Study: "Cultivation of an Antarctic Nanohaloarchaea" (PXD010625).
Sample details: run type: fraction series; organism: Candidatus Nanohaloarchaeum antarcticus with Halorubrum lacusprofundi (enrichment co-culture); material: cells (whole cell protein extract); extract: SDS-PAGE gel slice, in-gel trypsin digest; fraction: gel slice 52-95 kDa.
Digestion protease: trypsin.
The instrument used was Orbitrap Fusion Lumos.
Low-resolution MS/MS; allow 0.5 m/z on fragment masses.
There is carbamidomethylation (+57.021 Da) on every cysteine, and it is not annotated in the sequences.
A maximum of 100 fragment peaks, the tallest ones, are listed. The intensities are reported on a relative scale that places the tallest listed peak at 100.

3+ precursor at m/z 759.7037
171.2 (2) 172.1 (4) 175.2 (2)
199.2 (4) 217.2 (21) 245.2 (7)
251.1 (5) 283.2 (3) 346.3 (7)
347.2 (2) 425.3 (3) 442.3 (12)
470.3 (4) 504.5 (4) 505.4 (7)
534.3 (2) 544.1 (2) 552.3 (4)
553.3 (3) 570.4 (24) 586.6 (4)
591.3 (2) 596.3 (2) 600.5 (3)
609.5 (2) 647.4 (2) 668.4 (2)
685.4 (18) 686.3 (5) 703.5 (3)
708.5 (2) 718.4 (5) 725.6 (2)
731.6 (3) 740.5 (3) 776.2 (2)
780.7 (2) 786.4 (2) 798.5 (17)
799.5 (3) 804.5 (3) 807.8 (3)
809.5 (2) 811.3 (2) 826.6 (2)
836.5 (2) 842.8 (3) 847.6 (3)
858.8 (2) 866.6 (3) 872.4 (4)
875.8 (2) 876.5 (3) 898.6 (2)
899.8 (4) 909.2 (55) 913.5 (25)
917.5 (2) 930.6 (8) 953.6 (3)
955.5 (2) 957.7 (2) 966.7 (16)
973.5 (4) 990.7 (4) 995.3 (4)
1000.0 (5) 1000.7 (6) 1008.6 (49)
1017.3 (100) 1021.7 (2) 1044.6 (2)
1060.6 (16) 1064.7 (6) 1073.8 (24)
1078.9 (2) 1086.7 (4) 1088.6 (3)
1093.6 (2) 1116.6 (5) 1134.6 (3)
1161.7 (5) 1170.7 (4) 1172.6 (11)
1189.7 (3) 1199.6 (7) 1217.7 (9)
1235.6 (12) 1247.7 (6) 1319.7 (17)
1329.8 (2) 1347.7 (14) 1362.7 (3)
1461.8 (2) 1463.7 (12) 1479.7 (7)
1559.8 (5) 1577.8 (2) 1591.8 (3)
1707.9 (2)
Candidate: MLTDTRPDWTFDLDQPGIR
Assignment confidence: firm, 99%
PTMs: none
Chemical formula: C100H153N27O32S
Calculated monoisotopic mass: 2276.0896 Da
Error: -0.1 ppm
Observed mass: 2276.089 Da
Fragment matches: 175.2 -> y(1), 217.2 -> a(2), 245.2 -> b(2), 346.3 -> b(3), 425.3 -> y(4)-17, 442.3 -> y(4), 534.3 -> a(5), 570.4 -> y(5), 609.5 -> b(10)^2, 685.4 -> y(6), 686.3 -> y(6)+i, 718.4 -> b(6), 740.5 -> b(12)^2, 798.5 -> y(7), 799.5 -> y(7)+i, 909.2 -> y(15)^2, 913.5 -> y(8), 930.6 -> b(8), 966.7 -> y(16)^2, 1017.3 -> y(17)^2, 1060.6 -> y(9), 1073.8 -> y(18)^2, 1116.6 -> b(9), 1161.7 -> y(10), 1199.6 -> b(10)-18, 1217.7 -> b(10), 1347.7 -> y(11), 1461.8 -> b(12)-18, 1479.7 -> b(12), 1559.8 -> y(13), 1707.9 -> b(14)